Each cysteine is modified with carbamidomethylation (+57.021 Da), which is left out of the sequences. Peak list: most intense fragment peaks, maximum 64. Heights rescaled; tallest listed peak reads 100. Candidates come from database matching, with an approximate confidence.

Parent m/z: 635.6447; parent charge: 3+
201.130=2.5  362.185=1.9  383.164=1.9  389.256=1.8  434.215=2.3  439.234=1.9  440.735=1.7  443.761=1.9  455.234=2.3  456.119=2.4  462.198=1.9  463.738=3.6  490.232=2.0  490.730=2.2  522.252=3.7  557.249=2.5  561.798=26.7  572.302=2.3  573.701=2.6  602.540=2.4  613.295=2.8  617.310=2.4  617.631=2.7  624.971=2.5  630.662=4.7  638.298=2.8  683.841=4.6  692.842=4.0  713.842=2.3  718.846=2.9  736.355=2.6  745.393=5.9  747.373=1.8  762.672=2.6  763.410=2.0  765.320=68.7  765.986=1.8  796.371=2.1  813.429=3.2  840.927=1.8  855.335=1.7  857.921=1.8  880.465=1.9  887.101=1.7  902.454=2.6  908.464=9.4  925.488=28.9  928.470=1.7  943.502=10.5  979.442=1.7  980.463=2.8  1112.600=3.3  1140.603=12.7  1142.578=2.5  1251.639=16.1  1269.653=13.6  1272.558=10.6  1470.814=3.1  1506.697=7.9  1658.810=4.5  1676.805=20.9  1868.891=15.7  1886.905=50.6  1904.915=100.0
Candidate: EVGIHLNYK(hib)EDSCVR, very likely
Formula: C81H129N23O28S
Error: +1.3 ppm
Share of listed intensity explained: 61%
Bonds covered: 8 of 14
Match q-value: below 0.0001
Protein match: Complement component receptor 1-like protein (Cr1l, Q64735)
Residues: 443-457
Organism: Mus musculus
Peak identities: parent (1904.915); y6 (765.320); b9-H2O++ (561.798); y13 (1676.805); b10-H2O (1251.639); b10 (1269.653); b9 (1140.603); b8-H2O (908.464); y11 (1506.697); b7-H2O (745.393); b11-H2O++ (683.841); y13-H2O (1658.810); b11++ (692.842); b8++ (463.738); b12++ (736.355); b8-NH3++ (455.234); y3 (434.215); y7++ iso1 (490.730); b7 (763.410); y7++ (490.232); y6++ (383.164); y7 (979.442)

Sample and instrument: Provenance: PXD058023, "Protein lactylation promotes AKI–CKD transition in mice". Sample organism: Mus musculus. Sample conditions: material: kidney. enzyme=trypsin. The spectra were recorded on timsTOF Pro. Multiply charged fragments may be listed at their singly charged m/z, since the data were charge-deconvoluted.